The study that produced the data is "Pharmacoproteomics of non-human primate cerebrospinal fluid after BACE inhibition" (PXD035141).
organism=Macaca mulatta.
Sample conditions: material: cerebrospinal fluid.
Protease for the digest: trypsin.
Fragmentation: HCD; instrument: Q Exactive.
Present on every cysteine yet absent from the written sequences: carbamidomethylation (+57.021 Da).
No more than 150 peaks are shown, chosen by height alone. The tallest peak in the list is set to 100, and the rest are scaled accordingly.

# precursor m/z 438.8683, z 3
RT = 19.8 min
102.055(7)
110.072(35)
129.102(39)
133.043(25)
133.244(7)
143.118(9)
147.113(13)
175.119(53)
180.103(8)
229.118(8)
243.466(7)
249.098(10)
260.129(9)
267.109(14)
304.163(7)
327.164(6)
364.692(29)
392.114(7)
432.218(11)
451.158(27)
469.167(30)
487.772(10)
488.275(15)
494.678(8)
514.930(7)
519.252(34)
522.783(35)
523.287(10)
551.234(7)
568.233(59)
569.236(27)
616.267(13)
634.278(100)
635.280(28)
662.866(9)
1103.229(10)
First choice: EHSDVIDSQER
Match probability: 99%
Mods: none; Error: -1.3 ppm; Intensity explained: 65%; Measured neutral mass: 1313.583 Da; Cleavage: one end was not made by the enzyme; Stretches of unproven order: E1-H2, S3-D4
Assigned peaks: 102.06 (a1), 110.07 (H immonium), 175.12 (y1), 229.12 (ID internal), 249.10 (b2-H2O), 260.13 (y4^2), 267.11 (b2), 304.16 (y2), 432.22 (y3), 451.16 (b4-H2O), 469.17 (b4), 519.25 (y4), 568.23 (b5), 569.24 (b5+i), 616.27 (y5-H2O), 634.28 (y5), 635.28 (y5+i)